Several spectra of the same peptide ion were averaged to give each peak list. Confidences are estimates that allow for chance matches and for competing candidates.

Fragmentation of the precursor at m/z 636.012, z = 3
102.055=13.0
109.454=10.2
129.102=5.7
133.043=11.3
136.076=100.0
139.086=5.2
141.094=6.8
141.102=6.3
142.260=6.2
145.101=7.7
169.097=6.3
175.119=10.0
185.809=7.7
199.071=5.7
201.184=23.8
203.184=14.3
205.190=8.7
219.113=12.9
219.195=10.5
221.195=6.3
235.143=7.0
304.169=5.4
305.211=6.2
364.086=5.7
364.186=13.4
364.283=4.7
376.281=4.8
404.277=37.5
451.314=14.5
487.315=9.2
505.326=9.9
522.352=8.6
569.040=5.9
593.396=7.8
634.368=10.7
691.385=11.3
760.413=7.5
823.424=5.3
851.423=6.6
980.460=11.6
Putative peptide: [iTRAQ8plex]-VTEGC[Carbamidomethyl]EAYVAAK[iTRAQ8plex] (99%)
PTMs: an iTRAQ 8-plex tag on the N-terminus, carbamidomethylation on C5 and an iTRAQ 8-plex tag on K12
Protein's organism: Arabidopsis thaliana
Residues whose order the peaks leave open: A7-V9
Peaks accounted for: Imm-Y = 136.076, b1 = 404.277, y1 = 451.314, Imm-E = 102.055, b6 = 980.460, b4 = 691.385, Imm-C(cam) = 133.043, b3 = 634.368, b2 = 505.326, b2-H2O = 487.315, y2 = 522.352, y3 = 593.396, b5 = 851.423, intact tag = 305.211, a5 = 823.424, a1 = 376.281

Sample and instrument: Taxon: Arabidopsis thaliana. Fragmentation by HCD.